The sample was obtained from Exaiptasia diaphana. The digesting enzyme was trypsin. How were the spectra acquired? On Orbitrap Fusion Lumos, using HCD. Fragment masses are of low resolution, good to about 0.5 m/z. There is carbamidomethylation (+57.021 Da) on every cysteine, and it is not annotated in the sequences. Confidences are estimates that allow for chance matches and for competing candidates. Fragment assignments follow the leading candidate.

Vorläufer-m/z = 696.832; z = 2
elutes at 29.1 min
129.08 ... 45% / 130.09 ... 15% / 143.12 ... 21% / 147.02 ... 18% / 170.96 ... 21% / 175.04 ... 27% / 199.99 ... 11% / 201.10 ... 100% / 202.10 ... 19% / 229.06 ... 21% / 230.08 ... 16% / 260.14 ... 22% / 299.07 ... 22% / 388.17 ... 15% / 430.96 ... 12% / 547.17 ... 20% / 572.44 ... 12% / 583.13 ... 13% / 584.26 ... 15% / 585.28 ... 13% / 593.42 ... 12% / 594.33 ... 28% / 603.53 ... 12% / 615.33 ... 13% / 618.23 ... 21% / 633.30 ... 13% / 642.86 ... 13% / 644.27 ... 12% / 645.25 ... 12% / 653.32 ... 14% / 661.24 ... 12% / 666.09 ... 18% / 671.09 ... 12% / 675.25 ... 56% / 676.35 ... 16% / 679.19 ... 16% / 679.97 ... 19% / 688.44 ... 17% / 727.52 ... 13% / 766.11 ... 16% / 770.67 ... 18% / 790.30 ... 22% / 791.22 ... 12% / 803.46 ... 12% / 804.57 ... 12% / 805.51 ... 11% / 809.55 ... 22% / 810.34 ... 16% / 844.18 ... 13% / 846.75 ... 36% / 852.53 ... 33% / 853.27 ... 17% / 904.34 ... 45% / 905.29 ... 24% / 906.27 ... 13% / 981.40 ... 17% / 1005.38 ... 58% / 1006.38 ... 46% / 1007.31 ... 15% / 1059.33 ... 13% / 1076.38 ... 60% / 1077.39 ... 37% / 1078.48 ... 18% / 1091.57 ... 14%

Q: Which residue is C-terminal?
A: It is arginine (R).

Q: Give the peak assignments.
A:
  175.04 y1+ +R
  547.17 y4+ +CLV
  618.23 y5+ +A
  675.25 y6+ +G
  790.30 y7+ +D
  904.34 y8+ +N
  1005.38 y9+ +T
  1076.38 y10+ +A
  653.32 y12++ +TQ
  388.17 b4+
  170.96 b2-H2O+
  299.07 b3-H2O+
  676.35 y6+ isotope
  791.22 y7+ isotope
  905.29 y8+ isotope
  1077.39 y10+ isotope

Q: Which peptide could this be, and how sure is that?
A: STQATNDGACLVR, firm

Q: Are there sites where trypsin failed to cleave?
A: It has none.